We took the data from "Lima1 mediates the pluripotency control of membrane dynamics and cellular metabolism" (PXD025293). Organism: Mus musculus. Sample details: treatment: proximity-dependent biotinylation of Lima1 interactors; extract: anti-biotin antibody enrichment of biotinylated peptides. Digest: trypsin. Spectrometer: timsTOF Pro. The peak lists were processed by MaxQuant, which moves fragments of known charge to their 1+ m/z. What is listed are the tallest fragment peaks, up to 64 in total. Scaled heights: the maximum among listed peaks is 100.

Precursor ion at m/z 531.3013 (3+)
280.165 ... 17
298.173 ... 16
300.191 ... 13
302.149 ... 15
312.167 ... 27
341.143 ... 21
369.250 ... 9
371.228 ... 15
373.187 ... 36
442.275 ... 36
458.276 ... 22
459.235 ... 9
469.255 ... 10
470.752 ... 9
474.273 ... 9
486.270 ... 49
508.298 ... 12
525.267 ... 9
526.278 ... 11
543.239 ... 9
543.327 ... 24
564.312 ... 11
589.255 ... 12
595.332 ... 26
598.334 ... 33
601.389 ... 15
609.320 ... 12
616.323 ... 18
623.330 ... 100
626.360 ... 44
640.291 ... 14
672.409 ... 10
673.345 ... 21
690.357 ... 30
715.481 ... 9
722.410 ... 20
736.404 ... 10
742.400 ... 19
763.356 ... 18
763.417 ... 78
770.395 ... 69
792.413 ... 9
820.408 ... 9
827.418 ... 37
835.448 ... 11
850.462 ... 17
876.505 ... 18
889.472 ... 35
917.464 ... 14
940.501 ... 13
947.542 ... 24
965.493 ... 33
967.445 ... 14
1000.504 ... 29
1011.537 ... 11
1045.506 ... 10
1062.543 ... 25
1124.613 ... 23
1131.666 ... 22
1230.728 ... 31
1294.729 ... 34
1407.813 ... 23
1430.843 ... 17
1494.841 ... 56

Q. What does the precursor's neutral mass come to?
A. A neutral mass of 1590.882 Da follows from (m/z − 1.00728) × 3.

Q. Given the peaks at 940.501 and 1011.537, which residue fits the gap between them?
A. gap=71.036; residue=alanine (A); residue mass=71.037

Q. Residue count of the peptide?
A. 15 residues long.

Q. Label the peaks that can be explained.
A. [(442.275, "y4"), (543.327, "y5"), (690.357, "y6"), (827.418, "y7"), (940.501, "y8"), (470.752, "y8²⁺"), (1011.537, "y9"), (1124.613, "y10"), (598.334, "y11²⁺"), (1294.729, "y12"), (1407.813, "y13"), (1494.841, "y14"), (298.173, "b3"), (626.360, "y6-CH4SO"), (763.417, "y7-CH4SO"), (876.505, "y8-CH4SO"), (947.542, "y9-CH4SO"), (1131.666, "y11-CH4SO"), (1230.728, "y12-CH4SO"), (1430.843, "y14-CH4SO"), (280.165, "b3-H2O"), (300.191, "internal SLV"), (369.250, "internal ALAL"), (371.228, "internal SLVA")]

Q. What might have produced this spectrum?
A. PSLVALALHM[Oxidation]TPGLR
Conf.: confident, 99%
Also possible: none close

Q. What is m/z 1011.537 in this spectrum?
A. The annotation at m/z 1011.537 is y9, which stands for the last 9 residues (ALHMTPGLR), charge 1+.